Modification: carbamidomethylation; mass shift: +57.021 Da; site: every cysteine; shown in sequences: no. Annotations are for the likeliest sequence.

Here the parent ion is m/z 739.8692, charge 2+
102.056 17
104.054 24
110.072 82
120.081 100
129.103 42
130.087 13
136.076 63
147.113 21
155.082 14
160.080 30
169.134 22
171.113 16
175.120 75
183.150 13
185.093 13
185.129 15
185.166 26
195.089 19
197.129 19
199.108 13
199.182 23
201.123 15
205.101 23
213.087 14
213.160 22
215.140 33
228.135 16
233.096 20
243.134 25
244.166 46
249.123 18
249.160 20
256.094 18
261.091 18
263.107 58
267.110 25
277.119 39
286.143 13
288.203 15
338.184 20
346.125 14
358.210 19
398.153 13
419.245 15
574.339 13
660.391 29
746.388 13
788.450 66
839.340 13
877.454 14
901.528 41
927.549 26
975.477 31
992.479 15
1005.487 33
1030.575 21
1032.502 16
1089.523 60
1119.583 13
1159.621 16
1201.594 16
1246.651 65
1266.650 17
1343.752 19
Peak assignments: y1+ at 175.120; y2+ at 288.203; y3+ at 419.245; y5+ at 660.391; y6+ at 788.450; y7+ at 901.528; y8+ at 1030.575; y9+ at 1159.621; y10+ at 1246.651; b2+ at 233.096; a2+ at 205.101; internal-SEE at 346.125; immonium E at 102.056; immonium M at 104.054
Best hit: MTSEEIQQLMLR
Probability correct: 99%
Close rivals: -
PTMs: none; Formula: C61H107N17O21S2; Calculated monoisotopic mass: 1477.7269 Da; Bonds covered: 9 of 11; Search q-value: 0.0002; Source protein: Chromosome-partitioning protein Spo0J (spo0C, A0ABY3ZF15); Location: 333-344; Observed mass: 1477.724 Da

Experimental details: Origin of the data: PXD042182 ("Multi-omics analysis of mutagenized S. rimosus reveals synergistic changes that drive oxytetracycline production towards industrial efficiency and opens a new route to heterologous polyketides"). In terms of species, the sample is from Streptomyces rimosus subsp. rimosus. Conditions of this sample: material: cells. Digestion of the proteins employed trypsin. The data come from Q Exactive HF. Note that fragments of known charge are reported as if singly charged.